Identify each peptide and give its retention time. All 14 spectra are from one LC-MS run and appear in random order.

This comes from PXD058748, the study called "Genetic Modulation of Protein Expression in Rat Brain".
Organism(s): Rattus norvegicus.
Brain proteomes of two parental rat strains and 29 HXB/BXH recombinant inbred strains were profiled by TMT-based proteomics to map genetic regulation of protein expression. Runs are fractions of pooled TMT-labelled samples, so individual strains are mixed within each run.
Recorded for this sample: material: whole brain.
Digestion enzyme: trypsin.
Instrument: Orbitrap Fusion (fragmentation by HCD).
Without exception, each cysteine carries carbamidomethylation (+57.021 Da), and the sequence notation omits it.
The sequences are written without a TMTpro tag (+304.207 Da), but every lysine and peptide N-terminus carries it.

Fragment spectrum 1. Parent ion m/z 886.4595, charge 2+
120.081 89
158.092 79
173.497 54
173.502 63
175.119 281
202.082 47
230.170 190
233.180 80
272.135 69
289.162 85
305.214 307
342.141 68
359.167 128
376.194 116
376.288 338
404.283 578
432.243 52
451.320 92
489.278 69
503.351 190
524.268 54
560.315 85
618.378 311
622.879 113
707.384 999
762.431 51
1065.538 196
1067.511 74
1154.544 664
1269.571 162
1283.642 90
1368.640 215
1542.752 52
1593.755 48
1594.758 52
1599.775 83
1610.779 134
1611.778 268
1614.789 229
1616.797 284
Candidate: VVDSGTSDFAISNR
Confidence in the match: firm, 99%
Labelled peaks:
imm. F: 120.081
y1-NH3: 158.092
y1: 175.119
int(SN): 202.082
y2-NH3: 272.135
y2: 289.162
whole tag: 305.214
y3-NH3: 359.167
y3: 376.194
a1: 376.288
b1: 404.283
y4: 489.278
b2: 503.351
y5: 560.315
b3: 618.378
y6: 707.384
b5: 762.431
b8: 1065.538
y10: 1067.511
y11: 1154.544
y12: 1269.571
b10: 1283.642
y13: 1368.640
Elution time: 42.0 minutes

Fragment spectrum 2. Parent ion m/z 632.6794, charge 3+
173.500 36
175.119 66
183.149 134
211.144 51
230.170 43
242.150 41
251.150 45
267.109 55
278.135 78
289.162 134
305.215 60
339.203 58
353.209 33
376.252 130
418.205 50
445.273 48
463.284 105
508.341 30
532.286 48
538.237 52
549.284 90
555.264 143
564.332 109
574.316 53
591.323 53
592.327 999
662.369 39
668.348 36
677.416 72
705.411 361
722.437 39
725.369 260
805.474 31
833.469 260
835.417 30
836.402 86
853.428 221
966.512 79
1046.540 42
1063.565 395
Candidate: ASEIQPLQGIHENR
Confidence in the match: firm, 99%
Labelled peaks:
y1: 175.119
int(PL-CO): 183.149
int(PL): 211.144
int(IQ): 242.150
int(IH): 251.150
int(HE): 267.109
y4^2+: 278.135
y2: 289.162
whole tag: 305.215
int(IQP): 339.203
b1: 376.252
y3: 418.205
b2-H2O: 445.273
b2: 463.284
y9^2+: 532.286
y4-NH3: 538.237
y4: 555.264
a3: 564.332
b3-H2O: 574.316
b3: 592.327
y5: 668.348
a4: 677.416
b4: 705.411
y6: 725.369
a5: 805.474
b5: 833.469
y7-H2O: 835.417
y7-NH3: 836.402
y7: 853.428
y8: 966.512
y9-NH3: 1046.540
y9: 1063.565
Elution time: 34.4 minutes

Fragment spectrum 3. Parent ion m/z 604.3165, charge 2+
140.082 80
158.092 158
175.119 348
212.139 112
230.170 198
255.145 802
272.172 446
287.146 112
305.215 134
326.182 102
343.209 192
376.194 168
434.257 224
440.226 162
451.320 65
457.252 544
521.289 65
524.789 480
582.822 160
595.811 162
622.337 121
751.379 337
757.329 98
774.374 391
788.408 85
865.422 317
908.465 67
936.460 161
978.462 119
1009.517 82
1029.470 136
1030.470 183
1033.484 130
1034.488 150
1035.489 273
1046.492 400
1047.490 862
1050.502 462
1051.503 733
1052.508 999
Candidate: ESTENAPR
Confidence in the match: firm, 99%
Labelled peaks:
y1-NH3: 158.092
y1: 175.119
y2-NH3: 255.145
y2: 272.172
whole tag: 305.215
y3-NH3: 326.182
y3: 343.209
b1: 434.257
y4-NH3: 440.226
y4: 457.252
b2: 521.289
b3: 622.337
b4: 751.379
y7: 774.374
b5: 865.422
a6: 908.465
b6: 936.460
Elution time: 12.5 minutes

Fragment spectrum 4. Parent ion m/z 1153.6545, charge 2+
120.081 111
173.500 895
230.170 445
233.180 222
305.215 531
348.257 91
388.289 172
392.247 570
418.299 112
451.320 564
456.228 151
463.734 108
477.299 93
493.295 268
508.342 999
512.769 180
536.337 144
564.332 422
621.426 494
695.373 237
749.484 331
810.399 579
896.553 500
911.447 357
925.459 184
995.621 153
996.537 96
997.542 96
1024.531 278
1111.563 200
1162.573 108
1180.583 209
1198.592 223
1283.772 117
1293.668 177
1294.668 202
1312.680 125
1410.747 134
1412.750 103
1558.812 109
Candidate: STAMDTLSSLVFQLGK
Confidence in the match: firm, 99%
Labelled peaks:
imm. F: 120.081
whole tag: 305.215
b1: 392.247
y1: 451.320
b2: 493.295
y2: 508.342
a3: 536.337
b3: 564.332
y3: 621.426
b4: 695.373
y4: 749.484
b5: 810.399
y5: 896.553
b6: 911.447
y6: 995.621
a7: 996.537
a7 isotope: 997.542
b7: 1024.531
b8: 1111.563
b9-H2O: 1180.583
b9: 1198.592
b10-H2O: 1293.668
b10-H2O isotope: 1294.668
b11: 1410.747
Elution time: 97.7 minutes

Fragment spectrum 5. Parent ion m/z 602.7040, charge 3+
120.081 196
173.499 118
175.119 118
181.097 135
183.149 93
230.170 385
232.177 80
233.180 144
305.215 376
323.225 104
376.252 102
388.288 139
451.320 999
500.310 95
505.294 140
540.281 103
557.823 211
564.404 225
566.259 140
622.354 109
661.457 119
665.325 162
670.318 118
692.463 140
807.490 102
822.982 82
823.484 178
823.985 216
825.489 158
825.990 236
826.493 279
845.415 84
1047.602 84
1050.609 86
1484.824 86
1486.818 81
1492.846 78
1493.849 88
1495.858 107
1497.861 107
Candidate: KFDDQLK
Confidence in the match: firm, 98%
Labelled peaks:
imm. F: 120.081
whole tag: 305.215
y1: 451.320
b3^2+: 500.310
b4^2+: 557.823
y2: 564.404
y3: 692.463
y4: 807.490
Elution time: 38.3 minutes

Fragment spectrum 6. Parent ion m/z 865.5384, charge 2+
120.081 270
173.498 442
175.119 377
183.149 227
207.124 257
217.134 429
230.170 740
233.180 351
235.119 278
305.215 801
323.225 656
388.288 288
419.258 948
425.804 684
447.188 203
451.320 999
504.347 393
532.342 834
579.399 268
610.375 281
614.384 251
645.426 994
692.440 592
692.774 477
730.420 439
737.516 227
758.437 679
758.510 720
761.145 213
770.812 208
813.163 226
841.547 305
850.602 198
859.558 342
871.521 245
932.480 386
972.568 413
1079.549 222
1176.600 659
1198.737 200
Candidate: NILLTIGSYK
Confidence in the match: firm, 99%
Labelled peaks:
whole tag: 305.215
b1: 419.258
y1: 451.320
a2: 504.347
b2: 532.342
y2: 614.384
b3: 645.426
y4: 758.437
b4: 758.510
b5-H2O: 841.547
b5: 859.558
y5: 871.521
y6: 972.568
y8: 1198.737
Elution time: 89.4 minutes

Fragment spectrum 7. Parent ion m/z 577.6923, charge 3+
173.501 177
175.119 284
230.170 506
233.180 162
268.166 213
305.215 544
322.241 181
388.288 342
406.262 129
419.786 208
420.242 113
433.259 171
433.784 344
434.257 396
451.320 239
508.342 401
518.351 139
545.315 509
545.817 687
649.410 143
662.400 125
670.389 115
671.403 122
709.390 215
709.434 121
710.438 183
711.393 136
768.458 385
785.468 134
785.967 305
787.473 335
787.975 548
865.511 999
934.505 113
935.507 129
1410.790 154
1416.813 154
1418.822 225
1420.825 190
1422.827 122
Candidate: EKPPYGK
Confidence in the match: firm, 99%
Labelled peaks:
whole tag: 305.215
a1: 406.262
y5^2+: 433.259
b2^2+: 433.784
b1: 434.257
y1: 451.320
y2: 508.342
y6^2+: 649.410
y3: 671.403
y4: 768.458
y5: 865.511
Elution time: 25.1 minutes

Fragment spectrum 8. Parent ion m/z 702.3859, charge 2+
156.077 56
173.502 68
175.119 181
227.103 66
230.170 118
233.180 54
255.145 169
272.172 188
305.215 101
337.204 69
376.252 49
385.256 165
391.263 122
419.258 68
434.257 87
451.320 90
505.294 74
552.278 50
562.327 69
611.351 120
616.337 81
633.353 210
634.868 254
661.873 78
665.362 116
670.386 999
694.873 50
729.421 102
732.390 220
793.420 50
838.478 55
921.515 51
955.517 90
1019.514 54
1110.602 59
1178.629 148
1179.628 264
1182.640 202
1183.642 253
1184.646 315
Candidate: NM(+15.99)NLPEIPR
Confidence in the match: firm, 99%
Labelled peaks:
y1: 175.119
y2-NH3: 255.145
y2: 272.172
whole tag: 305.215
y3: 385.256
a1: 391.263
b1: 419.258
y5: 611.351
b3-CH4SO: 616.337
p-CH4SO^2+: 670.386
b4-CH4SO: 729.421
b4: 793.420
y7: 838.478
y8-CH4SO: 921.515
b6-CH4SO: 955.517
b6: 1019.514
Elution time: 38.2 minutes

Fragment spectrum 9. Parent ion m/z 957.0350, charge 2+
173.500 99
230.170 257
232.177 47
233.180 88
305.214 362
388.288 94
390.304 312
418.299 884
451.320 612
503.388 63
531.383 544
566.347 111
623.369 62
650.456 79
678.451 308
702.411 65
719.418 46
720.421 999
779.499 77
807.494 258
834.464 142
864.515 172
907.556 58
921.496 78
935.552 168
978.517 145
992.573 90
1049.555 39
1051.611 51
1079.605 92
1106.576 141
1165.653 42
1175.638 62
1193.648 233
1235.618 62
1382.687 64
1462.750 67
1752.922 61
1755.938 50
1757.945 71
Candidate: LLFEGAGSNPGDK
Confidence in the match: firm, 99%
Labelled peaks:
whole tag: 305.214
a1: 390.304
b1: 418.299
y1: 451.320
a2: 503.388
b2: 531.383
y2: 566.347
y3: 623.369
a3: 650.456
b3: 678.451
y4-H2O: 702.411
y4: 720.421
a4: 779.499
b4: 807.494
y5: 834.464
b5: 864.515
a6: 907.556
y6: 921.496
b6: 935.552
y7: 978.517
b7: 992.573
y8: 1049.555
a8: 1051.611
b8: 1079.605
y9: 1106.576
a9: 1165.653
b9-H2O: 1175.638
b9: 1193.648
y10: 1235.618
y11: 1382.687
b12: 1462.750
Elution time: 61.5 minutes

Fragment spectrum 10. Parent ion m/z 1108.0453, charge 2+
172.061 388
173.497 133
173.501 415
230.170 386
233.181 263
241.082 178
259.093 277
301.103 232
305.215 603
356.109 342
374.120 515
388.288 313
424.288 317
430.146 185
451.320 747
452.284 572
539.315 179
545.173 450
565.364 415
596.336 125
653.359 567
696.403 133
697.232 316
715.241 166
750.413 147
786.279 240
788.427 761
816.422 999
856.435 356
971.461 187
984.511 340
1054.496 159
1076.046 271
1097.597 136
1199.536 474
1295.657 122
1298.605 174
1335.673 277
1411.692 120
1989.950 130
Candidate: FSGGYPALM(+15.99)DCMNK
Confidence in the match: firm, 99%
Labelled peaks:
whole tag: 305.215
a1: 424.288
y1: 451.320
b1: 452.284
b2: 539.315
y2: 565.364
b3: 596.336
b4: 653.359
y3: 696.403
a5: 788.427
b5: 816.422
y4: 856.435
y5: 971.461
b7: 984.511
y6-CH4SO: 1054.496
p-CH4SO^2+: 1076.046
b8: 1097.597
b10-CH4SO: 1295.657
y9-CH4SO: 1335.673
Elution time: 61.0 minutes

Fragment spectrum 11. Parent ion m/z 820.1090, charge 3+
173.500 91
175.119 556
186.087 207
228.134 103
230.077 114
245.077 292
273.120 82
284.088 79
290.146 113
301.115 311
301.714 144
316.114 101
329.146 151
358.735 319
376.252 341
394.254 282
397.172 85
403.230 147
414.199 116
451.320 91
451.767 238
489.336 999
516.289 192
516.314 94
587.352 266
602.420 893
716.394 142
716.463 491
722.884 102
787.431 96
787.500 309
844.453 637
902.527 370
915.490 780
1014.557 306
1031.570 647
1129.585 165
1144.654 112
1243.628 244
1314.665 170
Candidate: ALINADELANDVAGAEALLDR
Confidence in the match: firm, 99%
Labelled peaks:
y1: 175.119
int(NA): 186.087
int(IN): 228.134
int(ND): 230.077
int(DE): 245.077
y2-NH3: 273.120
y2: 290.146
int(NAD): 301.115
int(ADE): 316.114
int(NDV): 329.146
b1: 376.252
y3: 403.230
int(INAD): 414.199
b2: 489.336
y4: 516.314
y5: 587.352
b3: 602.420
y6: 716.394
b4: 716.463
y7: 787.431
b5: 787.500
y8: 844.453
b6: 902.527
y9: 915.490
y10: 1014.557
b7: 1031.570
y11: 1129.585
b8: 1144.654
y12: 1243.628
y13: 1314.665
Elution time: 97.2 minutes

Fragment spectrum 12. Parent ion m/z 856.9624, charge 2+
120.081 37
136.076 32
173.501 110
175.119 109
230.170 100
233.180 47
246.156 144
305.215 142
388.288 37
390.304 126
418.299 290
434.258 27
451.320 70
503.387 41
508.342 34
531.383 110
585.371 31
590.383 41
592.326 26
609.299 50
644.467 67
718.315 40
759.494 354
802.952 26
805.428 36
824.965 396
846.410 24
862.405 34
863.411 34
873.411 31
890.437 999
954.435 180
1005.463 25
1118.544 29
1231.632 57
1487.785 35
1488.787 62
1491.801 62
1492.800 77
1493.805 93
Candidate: IILDPM(+15.99)TFSEAR
Confidence in the match: firm, 99%
Labelled peaks:
imm. F: 120.081
y1: 175.119
y2: 246.156
whole tag: 305.215
a1: 390.304
b1: 418.299
a2: 503.387
b2: 531.383
y5: 609.299
b3: 644.467
b4: 759.494
p-CH4SO^2+: 824.965
y8-CH4SO: 890.437
y8: 954.435
y9-CH4SO: 1005.463
y10-CH4SO: 1118.544
y11-CH4SO: 1231.632
Elution time: 73.3 minutes

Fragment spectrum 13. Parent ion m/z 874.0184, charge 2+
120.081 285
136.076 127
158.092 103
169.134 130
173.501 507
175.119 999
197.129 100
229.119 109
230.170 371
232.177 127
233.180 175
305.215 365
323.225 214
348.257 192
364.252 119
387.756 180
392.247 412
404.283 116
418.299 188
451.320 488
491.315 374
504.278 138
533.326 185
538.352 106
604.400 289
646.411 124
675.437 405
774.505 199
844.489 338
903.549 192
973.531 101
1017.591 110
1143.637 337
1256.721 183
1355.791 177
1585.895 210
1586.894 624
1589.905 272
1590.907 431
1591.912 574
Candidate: SVLAVENLLTLDR
Confidence in the match: firm, 99%
Labelled peaks:
y1-NH3: 158.092
y1: 175.119
int(VE): 229.119
whole tag: 305.215
a1: 364.252
b1: 392.247
b2: 491.315
y4: 504.278
b3: 604.400
b4: 675.437
b5: 774.505
y7: 844.489
b6: 903.549
y8: 973.531
b7: 1017.591
y10: 1143.637
y11: 1256.721
y12: 1355.791
Elution time: 94.1 minutes

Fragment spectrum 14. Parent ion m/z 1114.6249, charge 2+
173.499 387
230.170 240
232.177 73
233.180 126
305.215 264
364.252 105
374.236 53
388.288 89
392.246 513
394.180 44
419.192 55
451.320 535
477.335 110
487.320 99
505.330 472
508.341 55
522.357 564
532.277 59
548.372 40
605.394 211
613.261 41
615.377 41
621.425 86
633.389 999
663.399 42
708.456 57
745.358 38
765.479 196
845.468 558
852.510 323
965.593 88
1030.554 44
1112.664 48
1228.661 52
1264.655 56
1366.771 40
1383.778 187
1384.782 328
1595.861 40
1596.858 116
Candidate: SLQPDPSSFISGSVAK
Confidence in the match: firm, 99%
Labelled peaks:
whole tag: 305.215
a1: 364.252
b1: 392.246
int(PSSF): 419.192
y1: 451.320
a2: 477.335
b2-H2O: 487.320
b2: 505.330
y2: 522.357
int(PSSFI): 532.277
a3: 605.394
b3-H2O: 615.377
y3: 621.425
b3: 633.389
y4: 708.456
y5: 765.479
b5: 845.468
y6: 852.510
y7: 965.593
y8: 1112.664
y11: 1383.778
y13: 1595.861
Elution time: 71.8 minutes